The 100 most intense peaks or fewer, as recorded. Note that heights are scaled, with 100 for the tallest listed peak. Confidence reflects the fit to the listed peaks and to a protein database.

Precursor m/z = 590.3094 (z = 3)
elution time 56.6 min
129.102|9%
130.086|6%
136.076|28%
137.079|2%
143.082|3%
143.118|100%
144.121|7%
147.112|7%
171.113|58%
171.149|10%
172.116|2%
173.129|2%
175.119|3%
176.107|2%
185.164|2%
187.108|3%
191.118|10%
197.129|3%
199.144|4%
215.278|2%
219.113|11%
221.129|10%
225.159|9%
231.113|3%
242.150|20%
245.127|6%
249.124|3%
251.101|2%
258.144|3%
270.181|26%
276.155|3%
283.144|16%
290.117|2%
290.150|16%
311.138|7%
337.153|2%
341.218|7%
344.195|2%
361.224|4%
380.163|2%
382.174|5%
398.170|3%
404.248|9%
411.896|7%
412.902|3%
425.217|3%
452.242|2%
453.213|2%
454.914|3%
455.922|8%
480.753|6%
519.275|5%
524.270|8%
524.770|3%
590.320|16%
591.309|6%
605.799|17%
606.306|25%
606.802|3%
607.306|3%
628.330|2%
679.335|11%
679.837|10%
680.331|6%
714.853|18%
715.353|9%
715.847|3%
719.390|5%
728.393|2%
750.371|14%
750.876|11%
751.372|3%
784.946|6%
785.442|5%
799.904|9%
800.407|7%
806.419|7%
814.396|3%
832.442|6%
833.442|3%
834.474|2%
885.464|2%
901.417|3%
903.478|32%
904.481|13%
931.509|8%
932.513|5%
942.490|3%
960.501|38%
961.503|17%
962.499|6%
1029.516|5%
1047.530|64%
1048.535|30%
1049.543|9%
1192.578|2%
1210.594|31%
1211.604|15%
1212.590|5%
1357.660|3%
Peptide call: GIVAAFYSGPSLSDKEK, probability 0.99
Modifications: none | Chemical formula: C80H125N19O26 | Explained intensity: 82% | Bond coverage: 15 of 16 | Protein's organism: Homo sapiens | Neutral mass: 1767.906 Da
Fragment ions:
m/z 129.102: y1-H2O
m/z 130.086: y1-NH3
m/z 136.076: Imm-Y
m/z 137.079: Imm-Y 13C
m/z 143.082: internal AA
m/z 143.118: a2
m/z 144.121: a2 13C
m/z 147.112: y1
m/z 171.113: b2
m/z 172.116: b2 13C
m/z 191.118: internal AF-CO
m/z 219.113: internal AF
m/z 242.150: internal VAA
m/z 251.101: internal YS
m/z 258.144: y2-H2O
m/z 270.181: b3
m/z 276.155: y2
m/z 283.144: internal FY-CO
m/z 290.150: internal AAF
m/z 311.138: internal FY
m/z 341.218: b4
m/z 382.174: internal AFY
m/z 398.170: internal FYS
m/z 404.248: y3
m/z 452.242: y8^2
m/z 453.213: internal AAFY
m/z 480.753: y9^2
m/z 519.275: y4
m/z 524.270: y10^2
m/z 524.770: y10^2 13C
m/z 605.799: y11^2
m/z 606.306: y5
m/z 607.306: y5 13C
m/z 628.330: internal PSLSDK
m/z 679.335: y12^2
m/z 679.837: y12^2 13C
m/z 714.853: y13^2
m/z 715.353: y13^2 13C
m/z 719.390: y6
m/z 750.371: y14^2
m/z 750.876: y14^2 13C
m/z 751.372: y14^2 13C2
m/z 799.904: y15^2
m/z 800.407: y15^2 13C
m/z 806.419: y7
m/z 885.464: y8-H2O
m/z 903.478: y8
m/z 904.481: y8 13C
m/z 942.490: y9-H2O
m/z 960.501: y9
m/z 961.503: y9 13C
m/z 962.499: y9 13C2
m/z 1029.516: y10-H2O
m/z 1047.530: y10
m/z 1048.535: y10 13C
m/z 1049.543: y10 13C2
m/z 1192.578: y11-H2O
m/z 1210.594: y11
m/z 1211.604: y11 13C
m/z 1357.660: y12

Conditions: The sample was taken from Homo sapiens. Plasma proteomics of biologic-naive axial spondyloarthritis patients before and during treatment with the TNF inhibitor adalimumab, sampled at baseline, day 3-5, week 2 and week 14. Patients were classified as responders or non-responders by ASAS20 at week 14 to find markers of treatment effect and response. Conditions of this sample: material: depleted plasma; treatment: adalimumab; clinical group: axial spondyloarthritis, non-responder. Enzyme: trypsin. Instrument = Q Exactive HF.